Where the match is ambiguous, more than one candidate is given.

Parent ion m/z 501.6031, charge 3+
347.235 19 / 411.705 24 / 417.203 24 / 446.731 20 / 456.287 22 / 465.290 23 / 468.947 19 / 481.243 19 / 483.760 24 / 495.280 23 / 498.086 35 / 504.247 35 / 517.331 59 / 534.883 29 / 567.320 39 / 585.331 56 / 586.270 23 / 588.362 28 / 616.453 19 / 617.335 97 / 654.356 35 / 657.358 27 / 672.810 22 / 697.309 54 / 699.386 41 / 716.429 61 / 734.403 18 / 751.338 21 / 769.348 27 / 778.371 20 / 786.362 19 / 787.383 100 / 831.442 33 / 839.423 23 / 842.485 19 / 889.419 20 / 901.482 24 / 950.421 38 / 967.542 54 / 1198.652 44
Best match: KQGGITSDQAAVISK, 90%
Mods: none
Calculated monoisotopic mass: 1501.8100 Da
Precursor mass error: -15.0 ppm
Bonds covered: 6 of 14
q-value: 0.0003
From protein: COMM domain-containing protein 1 (COMMD1, Q8N668)
Position in protein: 82-96
Species: Homo sapiens
Ions assigned: 347.235 is y3, 517.331 is y5, 567.320 is b6-H2O, 585.331 is b6, 588.362 is y6, 654.356 is b7-H2O, 699.386 is y7-NH3, 716.429 is y7, 787.383 is b8, 831.442 is y8

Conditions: Sampled organism(s): Homo sapiens. Recorded for this sample: material: esophageal biopsy. Protease: trypsin. The instrument was timsTOF Pro 2.